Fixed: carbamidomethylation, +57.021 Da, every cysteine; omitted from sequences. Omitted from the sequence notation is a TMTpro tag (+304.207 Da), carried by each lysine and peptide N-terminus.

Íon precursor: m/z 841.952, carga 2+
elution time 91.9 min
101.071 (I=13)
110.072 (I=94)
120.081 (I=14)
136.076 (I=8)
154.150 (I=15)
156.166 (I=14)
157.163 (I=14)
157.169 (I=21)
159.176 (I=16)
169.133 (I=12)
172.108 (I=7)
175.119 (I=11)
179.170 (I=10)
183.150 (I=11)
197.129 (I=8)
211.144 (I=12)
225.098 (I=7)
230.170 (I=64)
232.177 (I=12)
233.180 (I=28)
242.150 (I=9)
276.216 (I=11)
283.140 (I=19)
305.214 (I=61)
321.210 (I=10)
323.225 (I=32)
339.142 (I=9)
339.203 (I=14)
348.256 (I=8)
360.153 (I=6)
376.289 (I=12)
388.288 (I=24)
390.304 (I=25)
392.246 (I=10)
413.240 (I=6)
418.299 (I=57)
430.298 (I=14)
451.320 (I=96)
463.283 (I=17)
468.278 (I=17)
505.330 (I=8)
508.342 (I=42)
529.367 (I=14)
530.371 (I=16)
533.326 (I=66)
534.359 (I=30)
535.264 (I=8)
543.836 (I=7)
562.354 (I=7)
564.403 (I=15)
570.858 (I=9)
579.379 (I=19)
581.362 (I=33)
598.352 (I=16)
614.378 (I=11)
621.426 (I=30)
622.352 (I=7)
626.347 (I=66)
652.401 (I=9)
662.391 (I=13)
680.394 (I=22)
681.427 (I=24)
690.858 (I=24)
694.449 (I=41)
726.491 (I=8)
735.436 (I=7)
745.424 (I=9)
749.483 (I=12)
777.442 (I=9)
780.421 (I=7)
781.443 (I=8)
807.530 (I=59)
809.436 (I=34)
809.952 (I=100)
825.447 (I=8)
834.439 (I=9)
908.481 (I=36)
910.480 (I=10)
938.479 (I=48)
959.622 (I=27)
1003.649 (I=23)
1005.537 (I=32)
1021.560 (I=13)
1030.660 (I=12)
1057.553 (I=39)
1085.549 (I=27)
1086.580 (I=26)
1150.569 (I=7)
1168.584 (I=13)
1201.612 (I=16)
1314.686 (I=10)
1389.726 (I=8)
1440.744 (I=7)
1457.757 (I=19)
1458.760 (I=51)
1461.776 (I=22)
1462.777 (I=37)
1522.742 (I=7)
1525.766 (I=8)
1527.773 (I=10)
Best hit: LDFEEFM[+15.9949]K
Reliability: very high
Chemical formula: C65[13C]14H121N11[15N]4O22S | Theoretical neutral mass: 1681.8882 Da | Cleavages seen: 7 of 7 | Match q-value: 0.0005 | Protein's organism: Homo sapiens | Order taken from the database: none
Matched peaks: F immonium = 120.081, tag ion = 305.214, a1 = 390.304, b1 = 418.299, y1 = 451.320, a2 = 505.330, b2 = 533.326, y2-CH4SO = 534.359, y2 = 598.352, a3 = 652.401, b3 = 680.394, y3-CH4SO = 681.427, y3 = 745.424, a4 = 781.443, b4 = 809.436, prec-CH4SO^2+ = 809.952, a5 = 910.480, b5 = 938.479, a6 = 1057.553, b6 = 1085.549, y6-CH4SO = 1086.580, y6 = 1150.569, b7-CH4SO = 1168.584, y7-CH4SO = 1201.612

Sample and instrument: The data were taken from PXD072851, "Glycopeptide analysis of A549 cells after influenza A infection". Sample conditions: organism: Homo sapiens; influenza A virus; strain: A549; material: cells; fraction: F13. Digest: trypsin. Precursors were fragmented using HCD.